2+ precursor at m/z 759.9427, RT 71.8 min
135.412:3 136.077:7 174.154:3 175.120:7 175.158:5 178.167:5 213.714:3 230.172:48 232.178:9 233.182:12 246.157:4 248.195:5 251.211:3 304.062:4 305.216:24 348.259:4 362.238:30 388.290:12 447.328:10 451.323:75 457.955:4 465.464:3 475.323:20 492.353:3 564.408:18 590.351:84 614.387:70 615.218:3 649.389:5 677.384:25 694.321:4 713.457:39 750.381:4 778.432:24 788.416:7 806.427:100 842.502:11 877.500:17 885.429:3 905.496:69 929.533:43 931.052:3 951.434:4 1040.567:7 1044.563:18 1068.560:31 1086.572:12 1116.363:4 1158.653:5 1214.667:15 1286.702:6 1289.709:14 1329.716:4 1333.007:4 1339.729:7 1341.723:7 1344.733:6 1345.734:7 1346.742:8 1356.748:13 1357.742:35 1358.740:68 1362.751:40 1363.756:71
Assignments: y1 (451.323), y2 (614.387), y3 (713.457), y4 (842.502), y5 (929.533), y6 (1044.563), b1 (362.238), b2 (475.323), b3 (590.351), b4 (677.384), b5 (806.427), b6 (905.496), b7 (1068.560), b5-18 (788.416), a2 (447.328), a4 (649.389), a5 (778.432), a6 (877.500), a7 (1040.567), Y immonium (136.077), intact tag (305.216)
Rank 1: [TMTpro]-GIDSEVYK[TMTpro]
Conf.: 99%
Molecular formula: C56[13C]14H113N11[15N]4O21 | Monoisotopic mass: 1517.8587 Da | Mass error: +8.0 ppm | Share of listed intensity explained: 59% | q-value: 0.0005 | From protein: Potassium/sodium hyperpolarization-activated cyclic nucleotide-gated channel 2 (Hcn2, O88703) | Protein's organism: Mus musculus | Neutral mass: 1517.871 Da | Stretches of unproven order: none

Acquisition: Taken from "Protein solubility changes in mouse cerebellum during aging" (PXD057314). Source organism: Mus musculus. Experimental condition: run type: fraction series; material: cerebellum; fraction: 64. Protease used: trypsin. Peptides were fragmented with HCD and the spectra were recorded on Orbitrap Exploris 480.